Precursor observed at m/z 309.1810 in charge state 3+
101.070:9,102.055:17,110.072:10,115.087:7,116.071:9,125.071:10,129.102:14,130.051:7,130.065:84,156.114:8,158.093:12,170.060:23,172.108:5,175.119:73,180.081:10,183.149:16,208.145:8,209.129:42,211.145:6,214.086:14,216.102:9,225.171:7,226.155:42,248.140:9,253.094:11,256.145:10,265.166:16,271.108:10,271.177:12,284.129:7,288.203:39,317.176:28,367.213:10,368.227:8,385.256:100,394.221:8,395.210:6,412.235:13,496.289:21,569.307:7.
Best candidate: KPWEPLR 99%
Mass error: +3.3 ppm
Intensity explained: 56%
Backbone bonds with an ion: 5 of 6
From protein: Large ribosomal subunit protein uL13 (rplM, A0A0B7GQB7)
Protein positions: 96-102
Precursor neutral mass: 924.521 Da
Ions assigned:
- y1, 175.119
- y2, 288.203
- y3, 385.256
- b2, 226.155
- b3, 412.235
- y1-NH3, 158.093
- y2-NH3, 271.177
- y3-NH3, 368.227
- y4-H2O, 496.289
- b2-H2O, 208.145
- b2-NH3, 209.129
- b3-H2O, 394.221
- b3-NH3, 395.210
- internal PL-CO, 183.149
- internal PL, 211.145
- Imm-E, 102.055

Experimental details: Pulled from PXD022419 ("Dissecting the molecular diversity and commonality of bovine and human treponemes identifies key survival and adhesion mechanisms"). Experimental condition: material: cell pellet. Digestion protease: trypsin. Instrument of acquisition: Q Exactive.